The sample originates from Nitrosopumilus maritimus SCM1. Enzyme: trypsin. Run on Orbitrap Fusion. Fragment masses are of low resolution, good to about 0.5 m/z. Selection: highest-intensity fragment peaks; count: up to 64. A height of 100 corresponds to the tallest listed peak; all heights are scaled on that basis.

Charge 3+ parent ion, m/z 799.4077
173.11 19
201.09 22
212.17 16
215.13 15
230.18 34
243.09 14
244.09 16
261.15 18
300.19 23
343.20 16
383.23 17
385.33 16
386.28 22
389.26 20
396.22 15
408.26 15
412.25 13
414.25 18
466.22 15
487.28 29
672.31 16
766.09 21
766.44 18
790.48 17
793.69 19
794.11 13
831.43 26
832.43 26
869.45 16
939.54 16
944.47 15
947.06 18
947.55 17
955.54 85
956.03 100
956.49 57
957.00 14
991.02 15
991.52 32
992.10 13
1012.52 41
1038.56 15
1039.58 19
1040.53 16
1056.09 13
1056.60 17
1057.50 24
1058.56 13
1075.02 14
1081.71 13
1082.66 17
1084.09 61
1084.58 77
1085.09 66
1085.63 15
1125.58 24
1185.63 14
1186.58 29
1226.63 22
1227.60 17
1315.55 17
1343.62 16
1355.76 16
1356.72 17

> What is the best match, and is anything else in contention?
TKGEAPGIDLAFDHIGQTHFNK
How sure: 0.99

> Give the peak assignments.
- 212.17: b_2-H2O
- 230.18: b_2
- 243.09: y_2-H2O
- 244.09: b_5++ or y_2-NH3
- 261.15: y_2
- 408.26: y_3
- 487.28: b_5
- 672.31: y_11++
- 766.09: y_21+++
- 793.69: prec-H2O+++
- 831.43: y_7
- 869.45: b_9
- 944.47: y_8
- 955.54: y_17++
- 991.02: y_18++
- 1081.71: y_9
- 1084.09: y_20++
- 1125.58: b_21++
- 1315.55: b_13
- 1343.62: y_11

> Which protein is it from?
Alcohol dehydrogenase zinc-binding domain protein (Nmar_1622, A9A640), residues 242 to 263.

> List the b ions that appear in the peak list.
b2, b5, b9, b13 and b21.

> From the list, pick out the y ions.
y2, y3, y7, y8, y9, y11, y17, y18, y20 and y21.

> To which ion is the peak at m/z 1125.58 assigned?
The ion at m/z 1125.58 is b_21++, corresponding to the first 21 residues (TKGEAPGIDLAFDHIGQTHFN), charge 2+.